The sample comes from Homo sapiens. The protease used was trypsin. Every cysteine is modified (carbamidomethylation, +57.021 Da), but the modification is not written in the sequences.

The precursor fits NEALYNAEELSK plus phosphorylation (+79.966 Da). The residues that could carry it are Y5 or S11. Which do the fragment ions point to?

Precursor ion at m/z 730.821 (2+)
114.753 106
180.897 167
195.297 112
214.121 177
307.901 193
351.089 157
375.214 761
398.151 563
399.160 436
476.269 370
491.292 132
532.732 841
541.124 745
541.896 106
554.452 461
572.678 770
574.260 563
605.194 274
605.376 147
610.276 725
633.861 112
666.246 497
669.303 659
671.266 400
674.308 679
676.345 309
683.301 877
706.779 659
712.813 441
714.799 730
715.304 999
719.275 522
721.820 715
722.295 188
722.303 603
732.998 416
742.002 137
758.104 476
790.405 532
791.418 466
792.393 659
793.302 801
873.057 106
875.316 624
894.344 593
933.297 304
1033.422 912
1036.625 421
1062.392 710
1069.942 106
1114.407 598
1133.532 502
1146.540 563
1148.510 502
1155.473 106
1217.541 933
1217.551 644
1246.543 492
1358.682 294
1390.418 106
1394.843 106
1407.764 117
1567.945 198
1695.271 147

Localized to Y5: NEALY[Phospho]NAEELSK. Y5 accounts for y4 at 476.269, y6 at 676.345 and b9 at 1114.407, which S11 cannot do.

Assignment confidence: almost certain
Fragment annotation: 476.27 (y4), 676.35 (y6), 1033.42 (y8), 1217.54 (y10), 1114.41 (b9), 721.82 (precursor-H2O^2), 722.30 (precursor-NH3^2)